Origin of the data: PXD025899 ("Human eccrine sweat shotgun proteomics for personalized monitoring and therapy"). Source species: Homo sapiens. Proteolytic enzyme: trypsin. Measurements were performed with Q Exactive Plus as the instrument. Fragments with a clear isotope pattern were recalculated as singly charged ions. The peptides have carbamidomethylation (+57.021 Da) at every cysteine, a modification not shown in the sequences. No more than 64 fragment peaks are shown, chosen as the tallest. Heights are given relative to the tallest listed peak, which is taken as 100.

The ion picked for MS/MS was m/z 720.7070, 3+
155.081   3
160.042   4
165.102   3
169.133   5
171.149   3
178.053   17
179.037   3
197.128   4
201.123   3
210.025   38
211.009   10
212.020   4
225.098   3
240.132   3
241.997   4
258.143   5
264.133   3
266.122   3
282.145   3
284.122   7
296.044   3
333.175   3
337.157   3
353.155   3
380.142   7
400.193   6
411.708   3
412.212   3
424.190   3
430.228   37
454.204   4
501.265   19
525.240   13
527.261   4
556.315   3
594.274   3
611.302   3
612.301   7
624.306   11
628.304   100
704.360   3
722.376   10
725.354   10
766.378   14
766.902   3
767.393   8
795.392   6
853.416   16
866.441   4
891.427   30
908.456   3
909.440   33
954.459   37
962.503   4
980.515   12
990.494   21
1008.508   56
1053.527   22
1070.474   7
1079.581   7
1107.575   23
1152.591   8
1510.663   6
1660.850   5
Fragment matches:
155.08,internal PG
201.12,a_2
225.10,internal SH
258.14,y_2-H2O
264.13,internal PPS-H2O
266.12,internal HQ
282.15,internal PPS
284.12,internal PGE
333.18,y_3
353.16,internal SHQ
400.19,internal DRQ
411.71,b_7^2+
412.21,y_4-H2O
424.19,internal SHQA
430.23,y_4
454.20,internal TSHQ
501.27,y_5
612.30,y_6-NH3
628.30,b_5
725.35,b_6
766.38,y_7
766.90,y_15^2+
853.42,y_8
891.43,b_8-H2O
909.44,b_8
954.46,y_9
980.52,a_9
990.49,b_9-H2O
1008.51,b_9
1053.53,y_10
1079.58,a_10
1107.58,b_10
1152.59,y_11
Suggested sequence: LDRQDPPSVVVTSHQAPGEK
P(correct): 0.99
Runners-up: none
Molecular formula: C92H150N28O32
Cleavages seen: 12 of 19
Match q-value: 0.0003
Taxon: Homo sapiens
Measured neutral mass: 2159.099 Da
Peptide ends: one end was not made by the enzyme
Order taken from the database: L1-D5, H14-Q15, G18-K20